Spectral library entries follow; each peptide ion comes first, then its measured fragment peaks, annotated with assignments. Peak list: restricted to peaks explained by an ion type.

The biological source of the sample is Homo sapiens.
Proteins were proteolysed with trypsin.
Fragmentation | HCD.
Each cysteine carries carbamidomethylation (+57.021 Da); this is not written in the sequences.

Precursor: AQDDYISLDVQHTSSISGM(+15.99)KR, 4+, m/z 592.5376
110.072 [4] [imm. H]
136.075 [98] [imm. Y]
172.108 [4] [a2]
175.119 [5] [y1]
183.076 [27] [b2-NH3]
200.102 [34] [b2]
315.130 [5] [b3]
316.149 [19] [SLD internal]
359.119 [4] [QDD internal]
394.124 [32] [DDY internal]
415.216 [4] [SLDV internal]
449.566 [4] [y12^3]
491.754 [4] [y9^2]
507.270 [5] [y4]
530.300 [5] [y5-CH4SO]
551.277 [4] [y10-H2O^2]
554.613 [14] [y15^3]
560.284 [15] [y10^2]
594.304 [15] [y5]
615.304 [6] [y11-H2O^2]
615.798 [5] [y11-NH3^2]
641.844 [4] [y12-CH4SO^2]
673.846 [6] [y12^2]
689.369 [6] [y6-H2O]
699.359 [15] [y13-CH4SO^2]
722.350 [4] [y13-H2O^2]
722.856 [4] [y13-H2O^2 13C]
731.357 [44] [y13^2]
755.902 [6] [y14-CH4SO^2]
787.897 [18] [y14^2]
794.419 [6] [y7]
799.417 [32] [y15-CH4SO^2]
822.905 [7] [y15-NH3^2]
831.414 [100] [y15^2]
855.962 [6] [y16-CH4SO^2]
856.467 [6] [y16-CH4SO^2 13C]
881.451 [13] [y8]
887.958 [26] [y16^2]
918.496 [12] [y9-CH4SO]
982.501 [14] [y9]
1055.560 [4] [y10-CH4SO]
1119.558 [6] [y10]
Probability: 90%

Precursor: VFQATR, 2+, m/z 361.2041
112.088 [1] [imm. R-NH3]
120.082 [72] [imm. F]
155.082 [1] [AT-H2O internal]
158.093 [6] [y1-NH3]
172.109 [1] [QA-CO internal]
173.093 [1] [AT internal]
175.120 [20] [y1]
200.104 [2] [QA internal]
219.150 [60] [a2]
247.145 [8] [b2]
259.141 [7] [y2-NH3]
276.135 [7] [FQ internal]
276.168 [6] [y2]
303.156 [2] [y5-NH3^2]
311.669 [3] [y5^2]
329.194 [1] [y3-H2O]
330.177 [3] [y3-NH3]
347.205 [39] [y3]
457.254 [24] [y4-H2O]
458.238 [25] [y4-NH3]
475.264 [100] [y4]
605.308 [2] [y5-NH3]
622.333 [46] [y5]
Probability: 99%

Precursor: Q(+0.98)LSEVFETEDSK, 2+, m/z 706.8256
120.081 [10] [imm. F]
129.102 [9] [y1-H2O]
147.113 [7] [y1]
183.113 [5] [LS-H2O internal]
189.087 [11] [SE-CO internal]
199.071 [58] [SE-H2O internal]
201.124 [5] [LS internal]
203.103 [1] [ET-CO internal]
211.108 [1] [EV-H2O internal]
213.087 [1] [ET-H2O internal]
215.139 [82] [a2]
217.082 [55] [SE internal]
219.149 [4] [VF-CO internal]
225.123 [26] [b2-H2O]
229.118 [6] [EV internal]
231.097 [5] [ET internal]
234.145 [33] [y2]
243.134 [16] [b2]
247.145 [3] [VF internal]
249.123 [2] [FE-CO internal]
277.118 [11] [FE internal]
298.140 [8] [SEV-H2O internal]
312.155 [30] [b3-H2O]
316.151 [20] [SEV internal]
328.112 [2] [TED-H2O internal]
330.165 [5] [b3]
331.163 [4] [y3-H2O]
346.124 [9] [TED internal]
349.172 [24] [y3]
360.156 [2] [FET-H2O internal]
376.186 [2] [EVF internal]
378.166 [2] [FET internal]
433.156 [4] [TEDS internal]
441.198 [26] [b4-H2O]
459.209 [5] [b4]
460.204 [8] [y4-H2O]
478.216 [8] [y4]
540.269 [8] [b5-H2O]
561.249 [5] [y5-H2O]
579.263 [49] [y5]
690.294 [20] [y6-H2O]
837.362 [8] [y7-H2O]
855.373 [100] [y7]
936.436 [2] [y8-H2O]
937.422 [1] [y8-NH3]
954.443 [39] [y8]
1065.471 [4] [y9-H2O]
1083.485 [10] [y9]
1170.516 [32] [y10]
Probability: 99%